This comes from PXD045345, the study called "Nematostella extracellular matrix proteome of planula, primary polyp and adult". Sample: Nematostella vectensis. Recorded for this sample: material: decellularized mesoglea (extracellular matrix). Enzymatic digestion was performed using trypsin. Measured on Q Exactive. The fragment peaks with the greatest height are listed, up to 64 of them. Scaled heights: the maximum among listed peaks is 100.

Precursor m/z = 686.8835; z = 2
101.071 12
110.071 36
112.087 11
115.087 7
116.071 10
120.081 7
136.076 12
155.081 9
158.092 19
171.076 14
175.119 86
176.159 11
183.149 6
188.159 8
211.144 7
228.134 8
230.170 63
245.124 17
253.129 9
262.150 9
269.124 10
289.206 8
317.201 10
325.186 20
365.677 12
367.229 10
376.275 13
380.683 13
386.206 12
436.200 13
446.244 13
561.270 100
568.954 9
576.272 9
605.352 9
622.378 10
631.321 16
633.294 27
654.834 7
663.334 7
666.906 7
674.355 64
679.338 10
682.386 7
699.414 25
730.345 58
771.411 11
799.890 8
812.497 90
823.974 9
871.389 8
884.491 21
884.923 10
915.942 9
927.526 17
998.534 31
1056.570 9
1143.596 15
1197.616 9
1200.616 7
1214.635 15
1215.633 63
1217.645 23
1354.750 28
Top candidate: [TMT6plex]-SEDLPLNISR [0.98]
Elemental formula: C56[13C]4H102N15[15N]O20 | Calculated monoisotopic mass: 1371.7561 Da | Matched intensity: 52% | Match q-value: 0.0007 | Measured neutral mass: 1371.752 Da | Specificity: one end was not made by the enzyme
Peak identities: 112.087 -> imm R-NH3; 158.092 -> y(1)-NH3; 175.119 -> y(1); 183.149 -> int(LP-CO); 211.144 -> int(LP); 228.134 -> int(LN); 230.170 -> cleaved tag; 245.124 -> y(2)-NH3; 262.150 -> y(2); 289.206 -> a(1); 317.201 -> b(1); 325.186 -> int(PLN); 446.244 -> b(2); 561.270 -> b(3); 674.355 -> b(4); 682.386 -> y(6)-NH3; 699.414 -> y(6); 771.411 -> b(5); 812.497 -> y(7); 884.491 -> b(6); 927.526 -> y(8); 998.534 -> b(7); 1056.570 -> y(9)